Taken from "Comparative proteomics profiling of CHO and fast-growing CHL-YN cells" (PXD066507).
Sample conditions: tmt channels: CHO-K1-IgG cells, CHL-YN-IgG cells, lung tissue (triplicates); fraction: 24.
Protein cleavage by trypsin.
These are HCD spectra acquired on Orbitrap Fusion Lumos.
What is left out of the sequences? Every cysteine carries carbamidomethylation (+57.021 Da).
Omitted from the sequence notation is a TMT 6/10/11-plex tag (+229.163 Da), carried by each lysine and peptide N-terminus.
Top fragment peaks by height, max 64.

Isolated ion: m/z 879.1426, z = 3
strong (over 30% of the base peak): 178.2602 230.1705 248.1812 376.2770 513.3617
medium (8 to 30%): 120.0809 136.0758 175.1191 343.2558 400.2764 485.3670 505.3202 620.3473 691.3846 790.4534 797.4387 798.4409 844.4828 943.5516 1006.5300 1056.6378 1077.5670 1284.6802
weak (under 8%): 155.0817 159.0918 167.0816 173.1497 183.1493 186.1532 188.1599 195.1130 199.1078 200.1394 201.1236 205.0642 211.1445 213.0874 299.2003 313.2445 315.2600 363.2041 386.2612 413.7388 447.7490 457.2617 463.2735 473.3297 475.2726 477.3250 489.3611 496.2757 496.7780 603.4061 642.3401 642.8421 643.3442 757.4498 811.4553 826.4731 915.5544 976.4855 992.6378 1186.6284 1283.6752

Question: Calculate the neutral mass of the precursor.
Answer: From (m/z − 1.00728) × 3 we get 2634.406 Da.

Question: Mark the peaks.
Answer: {"230.17": "cleaved tag", "315.26": "a1", "343.26": "b1", "376.28": "y1", "400.28": "b2", "485.37": "a3", "505.32": "y2", "513.36": "b3", "620.35": "y3", "691.38": "y4", "757.45": "b5", "790.45": "y5", "826.47": "b6-H2O", "844.48": "b6", "915.55": "a7", "943.55": "b7", "992.64": "b8-CH4SO", "1006.53": "y7", "1056.64": "b8", "1077.57": "y8"}

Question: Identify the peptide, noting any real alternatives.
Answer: LGIPM(ox)SVLM(ox)GANIASEVADEK
Confidence: 99%

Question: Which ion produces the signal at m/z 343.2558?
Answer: The peak at m/z 343.2558 belongs to b1, i.e. the first residue (L), charge 1+.

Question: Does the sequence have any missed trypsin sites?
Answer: The peptide contains none.

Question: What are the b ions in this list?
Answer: b1, b2, b3, b5, b6, b7 and b8.

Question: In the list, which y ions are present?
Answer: y1, y2, y3, y4, y5, y7 and y8.